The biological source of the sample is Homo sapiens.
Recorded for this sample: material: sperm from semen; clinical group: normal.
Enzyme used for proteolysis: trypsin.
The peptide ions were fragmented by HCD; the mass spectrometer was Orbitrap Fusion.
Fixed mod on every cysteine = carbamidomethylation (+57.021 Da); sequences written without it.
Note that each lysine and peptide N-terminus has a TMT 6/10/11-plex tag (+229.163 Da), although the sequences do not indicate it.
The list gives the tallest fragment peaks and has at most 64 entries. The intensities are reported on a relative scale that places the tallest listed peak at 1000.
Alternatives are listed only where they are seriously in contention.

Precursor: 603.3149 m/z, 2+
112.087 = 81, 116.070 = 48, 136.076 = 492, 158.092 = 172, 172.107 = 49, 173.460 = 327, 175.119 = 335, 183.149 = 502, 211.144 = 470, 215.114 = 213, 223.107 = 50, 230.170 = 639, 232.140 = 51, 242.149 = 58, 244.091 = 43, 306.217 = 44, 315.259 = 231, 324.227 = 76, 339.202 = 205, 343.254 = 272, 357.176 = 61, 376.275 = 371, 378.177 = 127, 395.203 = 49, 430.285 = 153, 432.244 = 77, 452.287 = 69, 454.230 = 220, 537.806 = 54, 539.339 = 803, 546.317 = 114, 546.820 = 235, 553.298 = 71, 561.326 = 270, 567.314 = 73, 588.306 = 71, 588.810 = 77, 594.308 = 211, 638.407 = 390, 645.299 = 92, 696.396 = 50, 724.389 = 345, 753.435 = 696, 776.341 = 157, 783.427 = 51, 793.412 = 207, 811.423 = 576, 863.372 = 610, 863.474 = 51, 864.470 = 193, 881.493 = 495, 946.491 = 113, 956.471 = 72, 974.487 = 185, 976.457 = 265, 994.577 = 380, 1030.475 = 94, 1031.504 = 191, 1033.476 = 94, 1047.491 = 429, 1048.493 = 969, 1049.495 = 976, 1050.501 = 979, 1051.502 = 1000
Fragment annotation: {"y1": 175.119, "y2": 232.140, "y3": 395.203, "y5": 645.299, "y6": 776.341, "y7": 863.372, "b1": 343.254, "b2": 430.285, "b3": 561.326, "b4": 724.389, "b5": 811.423, "b6": 974.487, "b7": 1031.504, "y1-NH3": 158.092, "y2-NH3": 215.114, "y3-NH3": 378.177, "b5-H2O": 793.412, "b6-H2O": 956.471, "a1": 315.259, "a4": 696.396, "a5": 783.427, "a6": 946.491, "p-H2O^2": 594.308, "imm. R-NH3": 112.087, "imm. Y": 136.076, "cleaved tag": 230.170}
Best match: LSMYSYGR
Assignment confidence: 99%
Mods: only the fixed ones
Formula: C51[13C]4H85N12[15N]O15S
Monoisotopic mass: 1204.6113 Da
Matched intensity: 35%
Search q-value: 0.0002
From protein: Actin-like protein 7A (ACTL7A, Q9Y615)
Protein's organism: Homo sapiens
Residues whose order the peaks leave open: none